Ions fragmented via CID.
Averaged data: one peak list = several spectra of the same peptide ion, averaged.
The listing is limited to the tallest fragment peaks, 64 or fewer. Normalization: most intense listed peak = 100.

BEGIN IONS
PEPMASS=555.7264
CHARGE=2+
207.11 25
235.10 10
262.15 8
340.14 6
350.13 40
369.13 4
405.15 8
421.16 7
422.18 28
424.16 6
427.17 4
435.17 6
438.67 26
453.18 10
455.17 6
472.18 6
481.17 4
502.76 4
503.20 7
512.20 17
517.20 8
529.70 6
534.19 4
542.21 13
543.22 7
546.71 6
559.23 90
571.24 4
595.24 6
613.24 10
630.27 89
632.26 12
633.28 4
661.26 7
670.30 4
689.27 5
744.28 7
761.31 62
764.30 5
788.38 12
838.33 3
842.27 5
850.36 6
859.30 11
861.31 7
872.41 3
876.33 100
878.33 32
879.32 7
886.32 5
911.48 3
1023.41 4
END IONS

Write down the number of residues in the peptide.
The peptide is 9 residues long.

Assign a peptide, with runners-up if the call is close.
SFDMAHC[+57.0215]SR (prob. 99%)

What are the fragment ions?
262.15 y2 +SR
422.18 y3 +C[+57.0215]
559.23 y4 +H
630.27 y5 +A
761.31 y6 +M
876.33 y7 +D
438.67 y7^2+
1023.41 y8 +F
512.20 y8^2+
235.10 b2 +SF
350.13 b3 +D
481.17 b4 +M
405.15 y3-NH3
542.21 y4-NH3
613.24 y5-NH3
744.28 y6-NH3
859.30 y7-NH3
503.20 y8-H2O^2+
534.19 b5-H2O
207.11 a2
453.18 a4
546.71 p-H2O^2+
340.14 internal MAH
369.13 internal AHC[+57.0215]
455.17 internal DMAH
543.22 y4-NH3 isotope

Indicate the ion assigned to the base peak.
Peak at m/z 876.33, assigned y7: the last 7 residues (DMAHCSR), charge 1+.

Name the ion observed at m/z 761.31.
That peak, m/z 761.31, is y6: the last 6 residues (MAHCSR), charge 1+.

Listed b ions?
b2, b3 and b4.